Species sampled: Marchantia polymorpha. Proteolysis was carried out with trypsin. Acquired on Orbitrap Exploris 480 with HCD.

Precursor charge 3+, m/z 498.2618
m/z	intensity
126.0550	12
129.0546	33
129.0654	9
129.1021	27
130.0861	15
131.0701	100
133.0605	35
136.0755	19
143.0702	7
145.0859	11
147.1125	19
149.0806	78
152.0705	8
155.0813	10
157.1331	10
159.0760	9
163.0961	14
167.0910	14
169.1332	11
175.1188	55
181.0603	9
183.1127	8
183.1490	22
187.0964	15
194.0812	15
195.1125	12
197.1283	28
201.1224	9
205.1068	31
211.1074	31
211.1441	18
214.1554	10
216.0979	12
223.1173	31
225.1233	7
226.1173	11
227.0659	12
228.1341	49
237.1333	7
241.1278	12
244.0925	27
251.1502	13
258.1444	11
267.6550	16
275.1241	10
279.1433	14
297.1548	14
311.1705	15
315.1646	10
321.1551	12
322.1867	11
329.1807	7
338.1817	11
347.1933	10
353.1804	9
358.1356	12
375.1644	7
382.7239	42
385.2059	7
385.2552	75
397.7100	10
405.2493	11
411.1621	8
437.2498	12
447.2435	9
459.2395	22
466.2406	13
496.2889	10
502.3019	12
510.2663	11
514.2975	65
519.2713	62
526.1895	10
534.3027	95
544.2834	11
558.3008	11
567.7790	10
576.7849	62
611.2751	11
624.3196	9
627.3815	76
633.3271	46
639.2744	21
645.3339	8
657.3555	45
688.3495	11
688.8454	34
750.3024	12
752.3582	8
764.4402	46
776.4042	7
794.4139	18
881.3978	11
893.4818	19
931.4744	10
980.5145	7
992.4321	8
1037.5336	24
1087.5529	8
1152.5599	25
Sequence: VQLDGSEHIEPIR
ID confidence: confident, 99%
Modifications: none
Formula: C64H105N19O22
Calculated mass: 1491.7682 Da
Precursor mass error: -3.1 ppm
Intensity explained: 38%
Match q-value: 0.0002
Specificity: one end was not made by the enzyme
Order taken from the database: V1-Q2, P11-I12
Fragment matches:
| m/z | ion |
|---|---|
| 175.1188 | y1 |
| 211.1074 | b2-NH3 |
| 228.1341 | b2 |
| 382.7239 | y6++ |
| 385.2552 | y3 |
| 411.1621 | internal GSEH |
| 447.2435 | y7++ |
| 496.2889 | y4-H2O |
| 510.2663 | y9-H2O++ |
| 514.2975 | y4 |
| 519.2713 | y9++ |
| 567.7790 | y10-H2O++ |
| 576.7849 | y10++ |
| 624.3196 | y11-H2O++ |
| 627.3815 | y5 |
| 633.3271 | y11++ |
| 688.3495 | y12-H2O++ |
| 688.8454 | y12-NH3++ |
| 764.4402 | y6 |
| 893.4818 | y7 |
| 980.5145 | y8 |
| 1037.5336 | y9 |
| 1152.5599 | y10 |